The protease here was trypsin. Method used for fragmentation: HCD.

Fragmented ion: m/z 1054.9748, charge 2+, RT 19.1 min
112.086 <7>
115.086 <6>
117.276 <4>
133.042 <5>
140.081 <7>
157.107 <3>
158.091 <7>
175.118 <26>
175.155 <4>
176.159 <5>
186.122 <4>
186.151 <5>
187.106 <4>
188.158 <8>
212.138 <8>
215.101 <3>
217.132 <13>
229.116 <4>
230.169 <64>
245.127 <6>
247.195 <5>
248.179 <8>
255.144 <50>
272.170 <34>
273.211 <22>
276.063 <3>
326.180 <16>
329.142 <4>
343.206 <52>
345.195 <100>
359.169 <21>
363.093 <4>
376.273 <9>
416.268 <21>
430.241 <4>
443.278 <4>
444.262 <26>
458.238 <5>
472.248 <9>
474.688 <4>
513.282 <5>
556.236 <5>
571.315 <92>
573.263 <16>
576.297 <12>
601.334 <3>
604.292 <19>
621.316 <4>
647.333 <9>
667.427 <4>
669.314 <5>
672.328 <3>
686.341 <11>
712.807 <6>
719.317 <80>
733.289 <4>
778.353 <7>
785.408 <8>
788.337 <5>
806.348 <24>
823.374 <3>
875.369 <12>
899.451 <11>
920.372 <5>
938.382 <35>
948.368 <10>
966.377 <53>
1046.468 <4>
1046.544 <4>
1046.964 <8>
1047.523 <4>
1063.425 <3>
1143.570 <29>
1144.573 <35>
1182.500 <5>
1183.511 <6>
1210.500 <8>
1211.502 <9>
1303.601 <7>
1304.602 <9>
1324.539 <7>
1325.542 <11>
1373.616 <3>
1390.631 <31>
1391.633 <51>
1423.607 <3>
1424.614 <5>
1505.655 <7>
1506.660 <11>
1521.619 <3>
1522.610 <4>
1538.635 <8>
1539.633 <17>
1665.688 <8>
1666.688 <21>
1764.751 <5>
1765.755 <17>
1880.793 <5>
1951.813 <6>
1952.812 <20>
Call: (tmt)-DVC(cam)DSC(cam)PFNVDVEAPR
Certainty: 99%
Close rivals: none
Mods: a TMT 6/10/11-plex tag on the N-terminus, carbamidomethylation on C3 and carbamidomethylation on C6; Formula: C85[13C]4H138N23[15N]O31S2; Precursor error: -7.4 ppm; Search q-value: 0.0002; Order not shown by the fragments: none
Assigned peaks: 345.20 (b1), 571.32 (y5), 719.32 (b4), 230.17 (intact tag), 966.38 (b6), 343.21 (y3), 1391.63 (y12 isotope), 255.14 (y2-NH3), 1144.57 (y10 isotope), 938.38 (a6), 272.17 (y2), 1390.63 (y12), 1143.57 (y10), 444.26 (b2), 175.12 (y1), 806.35 (b5), 359.17 (internal PFN), 416.27 (a2), 604.29 (b3), 326.18 (y3-NH3), 573.26 (internal PFNVD), 217.13 (internal PF-CO), 576.30 (a3), 686.34 (y6), 1506.66 (y13 isotope), 1325.54 (b9 isotope), 899.45 (y8), 948.37 (b6-H2O), 472.25 (y4), 1304.60 (y11 isotope), 1211.50 (b8 isotope), 1046.96 (precursor-NH3++ isotope), 1538.64 (b11), 1665.69 (y14), 785.41 (y7), 1210.50 (b8), 112.09 (R-NH3 immonium), 1324.54 (b9), 1303.60 (y11), 1505.66 (y13), 158.09 (y1-NH3), 778.35 (a5), 245.13 (internal PF), 1183.51 (a8 isotope), 458.24 (internal PFNV), 133.04 (C(cam) immonium), 669.31 (y6-NH3), 1424.61 (b10 isotope), 788.34 (b5-H2O), 1764.75 (y15), 1182.50 (a8), 229.12 (internal VE), 329.14 (internal NVD), 1046.47 (precursor-NH3++), 1522.61 (b11-NH3 isotope), 187.11 (internal VD-CO), 363.09 (internal C(cam)DS), 1521.62 (b11-NH3), 672.33 (internal PFNVDV), 1373.62 (y12-NH3), 215.10 (internal VD), 1423.61 (b10), 276.06 (internal C(cam)D), 157.11 (y1-H2O), 1063.43 (b7)